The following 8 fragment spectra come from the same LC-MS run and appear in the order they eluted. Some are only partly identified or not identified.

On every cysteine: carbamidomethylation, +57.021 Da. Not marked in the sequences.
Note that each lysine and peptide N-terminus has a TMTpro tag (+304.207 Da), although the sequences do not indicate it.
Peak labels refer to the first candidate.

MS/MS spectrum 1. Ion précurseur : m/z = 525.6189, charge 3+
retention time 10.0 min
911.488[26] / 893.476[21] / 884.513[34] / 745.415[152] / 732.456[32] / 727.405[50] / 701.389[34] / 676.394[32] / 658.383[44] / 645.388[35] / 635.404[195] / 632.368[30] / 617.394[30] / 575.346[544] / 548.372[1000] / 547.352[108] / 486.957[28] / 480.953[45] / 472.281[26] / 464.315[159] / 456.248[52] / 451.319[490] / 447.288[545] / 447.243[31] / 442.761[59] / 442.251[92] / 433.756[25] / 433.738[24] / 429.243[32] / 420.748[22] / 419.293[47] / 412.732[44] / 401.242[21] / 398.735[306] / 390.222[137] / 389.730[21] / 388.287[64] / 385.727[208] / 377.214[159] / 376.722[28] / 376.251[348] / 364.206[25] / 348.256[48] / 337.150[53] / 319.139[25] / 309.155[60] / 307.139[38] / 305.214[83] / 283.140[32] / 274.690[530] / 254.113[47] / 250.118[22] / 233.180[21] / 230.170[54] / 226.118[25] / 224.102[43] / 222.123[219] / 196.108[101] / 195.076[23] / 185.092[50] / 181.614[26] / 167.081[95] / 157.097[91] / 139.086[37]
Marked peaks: 451.319 (y1+ +K) | 548.372 (y2+ +P) | 274.690 (y2++) | 635.404 (y3+ +S) | 732.456 (y4+ +P) | 376.251 (b1+ +A) | 447.288 (b2+ +A) | 575.346 (b3+ +Q) | 676.394 (b4+ +T) | 617.394 (y3-H2O+) | 401.242 (y5-H3PO4++) | 658.383 (b4-H2O+) | 745.415 (b5-H3PO4+) | 348.256 (a1+) | 419.293 (a2+) | 547.352 (a3+) | 157.097 (internal-PS-CO) | 167.081 (internal-PS-H2O) | 185.092 (internal-PS) | 305.214 (tag ion)
Peptide call: AAQTS[Phospho]PSPK [0.99]

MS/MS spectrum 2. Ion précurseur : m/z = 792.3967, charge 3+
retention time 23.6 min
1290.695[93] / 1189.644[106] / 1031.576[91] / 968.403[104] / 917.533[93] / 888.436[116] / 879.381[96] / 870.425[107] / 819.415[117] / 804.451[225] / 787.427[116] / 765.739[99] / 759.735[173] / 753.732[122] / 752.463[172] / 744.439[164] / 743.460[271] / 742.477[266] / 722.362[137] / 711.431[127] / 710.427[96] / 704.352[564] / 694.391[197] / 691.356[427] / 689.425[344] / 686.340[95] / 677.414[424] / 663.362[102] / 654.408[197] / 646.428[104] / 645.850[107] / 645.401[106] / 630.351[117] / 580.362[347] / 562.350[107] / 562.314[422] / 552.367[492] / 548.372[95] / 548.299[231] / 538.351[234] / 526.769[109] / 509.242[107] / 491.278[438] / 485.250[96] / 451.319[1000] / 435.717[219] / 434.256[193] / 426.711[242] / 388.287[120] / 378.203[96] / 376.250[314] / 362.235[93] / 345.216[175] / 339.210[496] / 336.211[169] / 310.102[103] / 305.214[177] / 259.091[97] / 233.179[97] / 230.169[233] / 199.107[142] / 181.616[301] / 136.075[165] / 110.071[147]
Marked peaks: 451.319 (y1+ +K) | 552.367 (y2+ +T) | 689.425 (y3+ +H) | 345.216 (y3++) | 804.451 (y4+ +D) | 917.533 (y5+ +L) | 1031.576 (y6+ +N) | 1189.644 (y8+ +SA) | 1290.695 (y9+ +T) | 645.850 (y9++) | 434.256 (b1+ +E) | 548.299 (b2+ +N) | 722.362 (b4+ +SS) | 819.415 (b5+ +P) | 336.211 (y3-H2O++) | 787.427 (y4-NH3+) | 704.352 (b4-H2O+) | 888.436 (b6-H3PO4+) | 968.403 (b6-H2O+) | 759.735 (prec-H3PO4+++) | 110.071 (immonium H) | 305.214 (tag ion)
Peptide call: ENSSPS[Phospho]VTSANLDHTK [0.65]; alternatively ENSS[Phospho]PSVTSANLDHTK [0.25]; alternatively ENS[Phospho]SPSVTSANLDHTK [0.10]
Too few site-determining ions to place the modification firmly.

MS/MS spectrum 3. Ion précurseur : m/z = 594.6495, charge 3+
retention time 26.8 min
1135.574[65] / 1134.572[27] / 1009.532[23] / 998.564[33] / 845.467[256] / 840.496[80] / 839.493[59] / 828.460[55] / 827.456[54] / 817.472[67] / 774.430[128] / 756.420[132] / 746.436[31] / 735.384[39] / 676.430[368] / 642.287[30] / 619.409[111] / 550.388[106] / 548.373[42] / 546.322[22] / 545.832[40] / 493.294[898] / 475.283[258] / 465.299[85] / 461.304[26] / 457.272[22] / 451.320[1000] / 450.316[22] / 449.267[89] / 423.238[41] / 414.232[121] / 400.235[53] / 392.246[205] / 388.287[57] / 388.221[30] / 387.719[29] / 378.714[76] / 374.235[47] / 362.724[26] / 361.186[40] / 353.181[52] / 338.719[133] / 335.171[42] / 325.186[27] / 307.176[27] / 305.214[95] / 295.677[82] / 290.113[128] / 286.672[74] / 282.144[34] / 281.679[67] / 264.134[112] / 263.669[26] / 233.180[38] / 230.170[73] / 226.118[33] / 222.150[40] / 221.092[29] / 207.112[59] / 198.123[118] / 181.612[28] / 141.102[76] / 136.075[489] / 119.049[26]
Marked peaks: 451.320 (y1+ +K) | 550.388 (y2+ +V) | 392.246 (b1+ +S) | 493.294 (b2+ +T) | 774.430 (b5+ +PPS) | 845.467 (b6+ +A) | 619.409 (y3-H3PO4+) | 676.430 (y4-H3PO4+) | 338.719 (y4-H3PO4++) | 839.493 (y5-H3PO4+) | 475.283 (b2-H2O+) | 756.420 (b5-H2O+) | 827.456 (b6-H2O+) | 1134.572 (b9-H3PO4+) | 465.299 (a2+) | 746.436 (a5+) | 817.472 (a6+) | 221.092 (internal-YG) | 264.134 (internal-PPS-H2O) | 282.144 (internal-PPS) | 353.181 (internal-PPSA) | 136.075 (immonium Y) | 305.214 (tag ion) | 828.460 (b6-H2O+ isotope)
Peptide call: STPPSAYGS[Phospho]VK [0.99]

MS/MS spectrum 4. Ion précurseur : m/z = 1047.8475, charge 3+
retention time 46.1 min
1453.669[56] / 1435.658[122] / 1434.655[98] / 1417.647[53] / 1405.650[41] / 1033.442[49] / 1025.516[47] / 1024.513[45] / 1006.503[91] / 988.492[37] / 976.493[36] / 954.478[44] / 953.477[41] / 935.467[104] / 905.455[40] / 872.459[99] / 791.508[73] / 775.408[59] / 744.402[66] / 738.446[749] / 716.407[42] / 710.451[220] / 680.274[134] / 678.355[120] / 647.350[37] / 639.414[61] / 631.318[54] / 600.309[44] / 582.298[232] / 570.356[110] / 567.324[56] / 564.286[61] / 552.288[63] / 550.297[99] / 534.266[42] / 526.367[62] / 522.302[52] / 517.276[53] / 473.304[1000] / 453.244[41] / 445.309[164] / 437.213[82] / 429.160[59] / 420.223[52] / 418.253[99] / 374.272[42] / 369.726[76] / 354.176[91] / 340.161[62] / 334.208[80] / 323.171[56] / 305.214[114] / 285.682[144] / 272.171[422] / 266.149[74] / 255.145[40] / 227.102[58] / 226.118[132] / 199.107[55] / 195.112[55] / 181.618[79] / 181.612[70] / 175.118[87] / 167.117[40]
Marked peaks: 175.118 (y1+ +R) | 272.171 (y2+ +P) | 680.274 (y6+) | 1033.442 (y9+ +PQQ) | 473.304 (b2+ +PA) | 570.356 (b3+ +P) | 738.446 (b5+ +PA) | 255.145 (y2-NH3+) | 582.298 (y6-H3PO4+) | 935.467 (y9-H3PO4+) | 1006.503 (y10-H3PO4+) | 1434.655 (y14-H3PO4+) | 374.272 (a1+) | 445.309 (a2+) | 710.451 (a5+) | 167.117 (internal-PP-CO) | 195.112 (internal-PP) | 199.107 (internal-PE-CO) | 226.118 (internal-PQ) | 227.102 (internal-PE) | 266.149 (internal-APP) | 323.171 (internal-PPQ) | 340.161 (internal-PQN) | 354.176 (internal-PQQ) | 420.223 (internal-PPPQ) | 429.160 (internal-PESD) | 437.213 (internal-PPQN) | 453.244 (internal-PQNL) | 517.276 (internal-PPPPQ) | 534.266 (internal-PPPQN) | 550.297 (internal-PPQNL) | 631.318 (internal-PPPPQN) | 647.350 (internal-PPPQNL) | 678.355 (internal-PPQNLQ) | 305.214 (tag ion) | 1435.658 (y14-H3PO4+ isotope)
Peptide call: PAPPAPPPPQNLQPESDAPQQPGSS[Phospho]PR [0.85]; alternatively PAPPAPPPPQNLQPESDAPQQPGS[Phospho]SPR [0.05]
Too few site-determining ions to place the modification firmly.

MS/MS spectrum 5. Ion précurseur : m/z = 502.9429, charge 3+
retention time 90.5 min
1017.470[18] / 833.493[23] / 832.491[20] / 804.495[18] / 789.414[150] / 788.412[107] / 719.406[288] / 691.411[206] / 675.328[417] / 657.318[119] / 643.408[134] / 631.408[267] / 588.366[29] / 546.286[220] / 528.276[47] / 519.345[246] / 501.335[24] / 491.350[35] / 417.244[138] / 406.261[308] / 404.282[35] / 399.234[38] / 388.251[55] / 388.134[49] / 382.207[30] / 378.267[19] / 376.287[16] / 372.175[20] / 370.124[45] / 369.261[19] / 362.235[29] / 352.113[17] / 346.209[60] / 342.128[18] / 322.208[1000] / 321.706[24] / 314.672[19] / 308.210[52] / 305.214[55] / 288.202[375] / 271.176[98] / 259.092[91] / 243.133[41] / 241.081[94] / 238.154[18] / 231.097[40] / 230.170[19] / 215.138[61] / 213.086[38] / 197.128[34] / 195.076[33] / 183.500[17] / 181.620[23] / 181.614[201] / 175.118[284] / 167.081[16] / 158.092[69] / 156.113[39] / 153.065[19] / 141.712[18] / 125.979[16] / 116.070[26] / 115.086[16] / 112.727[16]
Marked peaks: 175.118 (y1+ +R) | 288.202 (y2+ +I) | 417.244 (y3+ +E) | 546.286 (y4+ +E) | 675.328 (y5+ +E) | 788.412 (y6+ +I) | 406.261 (b1+ +T) | 519.345 (b2+ +L) | 588.366 (b3+ +S[Dehydrated]) | 719.406 (b4+ +M) | 832.491 (b5+ +I) | 158.092 (y1-NH3+) | 271.176 (y2-NH3+) | 399.234 (y3-H2O+) | 528.276 (y4-H2O+) | 657.318 (y5-H2O+) | 501.335 (b2-H2O+) | 378.267 (a1+) | 491.350 (a2+) | 691.411 (a4+) | 804.495 (a5+) | 215.138 (internal-IE-CO) | 231.097 (internal-EE-CO) | 241.081 (internal-EE-H2O) | 243.133 (internal-IE) | 259.092 (internal-EE) | 370.124 (internal-EEE-H2O) | 372.175 (internal-IEE) | 388.134 (internal-EEE) | 305.214 (tag ion)
Peptide call: TLS[Dehydrated]MIEEEIR [0.90]

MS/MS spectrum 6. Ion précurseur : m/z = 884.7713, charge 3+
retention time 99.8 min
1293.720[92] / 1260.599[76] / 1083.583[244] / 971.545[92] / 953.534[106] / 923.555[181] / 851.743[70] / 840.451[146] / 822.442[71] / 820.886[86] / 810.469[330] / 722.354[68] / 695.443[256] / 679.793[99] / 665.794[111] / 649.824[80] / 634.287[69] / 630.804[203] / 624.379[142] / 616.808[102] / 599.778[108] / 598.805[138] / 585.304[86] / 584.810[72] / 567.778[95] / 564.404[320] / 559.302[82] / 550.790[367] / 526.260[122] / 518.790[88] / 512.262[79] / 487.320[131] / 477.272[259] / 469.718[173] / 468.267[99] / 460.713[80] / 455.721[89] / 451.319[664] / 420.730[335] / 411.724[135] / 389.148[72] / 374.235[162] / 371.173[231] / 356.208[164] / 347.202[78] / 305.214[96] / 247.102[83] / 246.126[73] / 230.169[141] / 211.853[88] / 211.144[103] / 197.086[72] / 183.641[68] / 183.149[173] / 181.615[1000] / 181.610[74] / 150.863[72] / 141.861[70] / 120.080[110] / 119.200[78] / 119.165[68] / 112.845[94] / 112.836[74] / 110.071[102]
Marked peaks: 451.319 (y1+ +K) | 564.404 (y2+ +L) | 695.443 (y3+ +M) | 810.469 (y4+ +D) | 923.555 (y5+ +L) | 1083.583 (y6+ +C) | 1293.720 (y8+ +PI) | 722.354 (b3+ +S[Phospho]LH) | 469.718 (b5++ +SE) | 526.260 (b6++ +L) | 599.778 (b7++ +M[Oxidation]) | 679.793 (b8++ +C) | 487.320 (b2-H3PO4+) | 624.379 (b3-H3PO4+) | 356.208 (b4-H3PO4++) | 840.451 (b5-H3PO4+) | 420.730 (b5-H3PO4++) | 460.713 (b5-H2O++) | 953.534 (b6-H3PO4+) | 477.272 (b6-H3PO4++) | 550.790 (b7-H3PO4++) | 1260.599 (b8-H3PO4+) | 630.804 (b8-H3PO4++) | 183.149 (internal-PI-CO) | 211.144 (internal-PI) | 371.173 (internal-CPI) | 389.148 (internal-CLD) | 110.071 (immonium H) | 305.214 (tag ion)
Peptide call: S[Phospho]LHSELM[Oxidation]CPICLDMLK as its M+1 isotope [0.99]

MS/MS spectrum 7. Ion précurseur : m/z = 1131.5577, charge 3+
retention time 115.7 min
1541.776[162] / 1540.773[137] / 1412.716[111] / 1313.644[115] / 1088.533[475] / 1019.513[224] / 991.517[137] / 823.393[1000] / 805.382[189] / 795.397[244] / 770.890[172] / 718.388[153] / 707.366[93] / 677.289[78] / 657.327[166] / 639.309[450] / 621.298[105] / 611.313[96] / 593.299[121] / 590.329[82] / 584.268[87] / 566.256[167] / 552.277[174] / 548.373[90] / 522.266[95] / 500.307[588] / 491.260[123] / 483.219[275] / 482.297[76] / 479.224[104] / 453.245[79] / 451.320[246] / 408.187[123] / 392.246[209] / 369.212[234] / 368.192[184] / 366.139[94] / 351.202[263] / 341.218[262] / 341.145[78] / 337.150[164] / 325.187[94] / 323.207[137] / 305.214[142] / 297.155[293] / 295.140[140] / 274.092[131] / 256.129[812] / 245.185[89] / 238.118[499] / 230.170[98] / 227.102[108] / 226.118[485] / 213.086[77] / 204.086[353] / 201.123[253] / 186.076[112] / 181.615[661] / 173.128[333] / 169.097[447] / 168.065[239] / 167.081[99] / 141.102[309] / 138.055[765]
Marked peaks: 245.185 (y2+ +LL) | 500.307 (y5+ +PAS) | 392.246 (b1+ +S) | 552.277 (b2+ +C) | 639.309 (b3+ +S) | 823.393 (b5+ +PS) | 1019.513 (b7+ +PV) | 482.297 (y5-H2O+) | 621.298 (b3-H2O+) | 805.382 (b5-H2O+) | 1088.533 (b8-H3PO4+) | 1313.644 (b10-H3PO4+) | 1412.716 (b11-H3PO4+) | 1540.773 (b12-H3PO4+) | 611.313 (a3+) | 795.397 (a5+) | 991.517 (a7+) | 238.118 (internal-PAS-H2O) | 256.129 (internal-PAS) | 297.155 (internal-PQA) | 325.187 (internal-PQV) | 368.192 (internal-PQAA) | 369.212 (internal-PASL) | 453.245 (internal-PQVQ) | 483.219 (internal-PQAAD) | 584.268 (internal-PQAADT) | 305.214 (tag ion) | 1541.776 (b12-H3PO4+ isotope)
Peptide call: SCSPSPVS[Phospho]PQVQPQAADTISDSVAVPASLL [0.90]

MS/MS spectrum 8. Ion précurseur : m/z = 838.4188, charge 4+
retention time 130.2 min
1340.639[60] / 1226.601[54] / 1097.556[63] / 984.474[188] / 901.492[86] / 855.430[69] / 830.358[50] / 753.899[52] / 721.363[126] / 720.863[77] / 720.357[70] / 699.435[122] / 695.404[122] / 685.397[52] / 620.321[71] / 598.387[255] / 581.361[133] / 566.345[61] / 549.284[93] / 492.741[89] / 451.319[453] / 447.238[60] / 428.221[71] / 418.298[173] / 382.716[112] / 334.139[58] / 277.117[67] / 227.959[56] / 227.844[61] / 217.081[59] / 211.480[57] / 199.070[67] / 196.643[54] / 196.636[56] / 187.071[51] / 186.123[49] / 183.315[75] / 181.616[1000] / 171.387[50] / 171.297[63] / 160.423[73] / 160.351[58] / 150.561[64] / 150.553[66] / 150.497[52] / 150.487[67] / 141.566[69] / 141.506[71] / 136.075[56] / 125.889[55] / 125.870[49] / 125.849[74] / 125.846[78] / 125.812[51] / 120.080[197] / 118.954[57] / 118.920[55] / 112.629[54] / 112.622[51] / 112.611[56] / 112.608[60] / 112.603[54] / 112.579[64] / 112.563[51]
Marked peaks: 451.319 (y1+ +K) | 598.387 (y2+ +F) | 699.435 (y3+ +T) | 901.492 (y5+ +SD) | 418.298 (b1+ +I) | 581.361 (b2+ +Y) | 695.404 (b3+ +N) | 855.430 (b4+ +C) | 984.474 (b5+ +E) | 1097.556 (b6+ +L) | 1226.601 (b7+ +E) | 1340.639 (b8+ +N) | 334.139 (internal-FEG) | 120.080 (immonium F) | 136.075 (immonium Y)
Peptide call: IYNCELENVAEFEGLTDFSDTFK as its M+1 isotope [0.99]

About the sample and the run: Sample species: Homo sapiens. The study asks how inhibition of Aurora kinase B with barasertib changes protein phosphorylation in wild-type and Cdh1 mutant RPE1 cells. Conditions were multiplexed with TMT16 labelling, and phosphopeptides were enriched and analysed; both runs hold the pooled labelled mix. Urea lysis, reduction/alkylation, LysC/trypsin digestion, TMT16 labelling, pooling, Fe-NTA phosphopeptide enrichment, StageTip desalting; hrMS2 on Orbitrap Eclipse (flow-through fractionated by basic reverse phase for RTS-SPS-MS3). The sample: strain: RPE1; material: cells; tmt mix: wild type and Cdh1 mutant, barasertib and untreated. Protein digestion was performed with trypsin. Which instrument and fragmentation? Orbitrap Eclipse and HCD.